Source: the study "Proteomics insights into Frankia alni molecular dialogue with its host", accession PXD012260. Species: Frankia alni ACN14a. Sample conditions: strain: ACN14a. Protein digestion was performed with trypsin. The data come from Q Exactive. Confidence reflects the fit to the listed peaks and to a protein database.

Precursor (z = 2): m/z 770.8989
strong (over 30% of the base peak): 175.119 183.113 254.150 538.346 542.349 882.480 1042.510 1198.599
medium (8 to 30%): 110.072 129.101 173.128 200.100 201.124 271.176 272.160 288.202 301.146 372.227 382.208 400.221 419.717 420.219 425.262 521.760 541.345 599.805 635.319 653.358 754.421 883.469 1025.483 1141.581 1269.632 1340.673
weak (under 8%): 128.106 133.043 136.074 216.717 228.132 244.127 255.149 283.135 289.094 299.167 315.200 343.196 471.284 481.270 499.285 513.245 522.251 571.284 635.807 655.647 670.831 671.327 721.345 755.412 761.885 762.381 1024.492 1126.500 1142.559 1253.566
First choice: VTAAGVC[Carbamidomethyl]QTDIHIR
Confidence: secure, 99%
Modified residues: carbamidomethylation on C7 | Error: +0.3 ppm | Explained intensity: 77% | Bonds covered: 11 of 13 | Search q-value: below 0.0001 | Neutral mass: 1539.783 Da | Order taken from the database: V1-T2, T9-D10
Explained peaks:
175.119  y1
288.202  y2
425.262  y3
538.346  y4
754.421  y6
882.480  y7
1042.510  y8
521.760  y8 2+
1141.581  y9
571.284  y9 2+
1198.599  y10
599.805  y10 2+
1269.632  y11
635.319  y11 2+
1340.673  y12
670.831  y12 2+
201.124  b2
272.160  b3
343.196  b4
400.221  b5
499.285  b6
271.176  y2-NH3
1024.492  y8-H2O
1025.483  y8-NH3
513.245  y8-NH3 2+
183.113  b2-H2O
254.150  b3-H2O
382.208  b5-H2O
481.270  b6-H2O
173.128  a2
315.200  a4
372.227  a5
761.885  precursor-H2O 2+
762.381  precursor-NH3 2+
228.132  internal-AGV
244.127  internal-TAA
110.072  Imm-H
133.043  Imm-C(cam)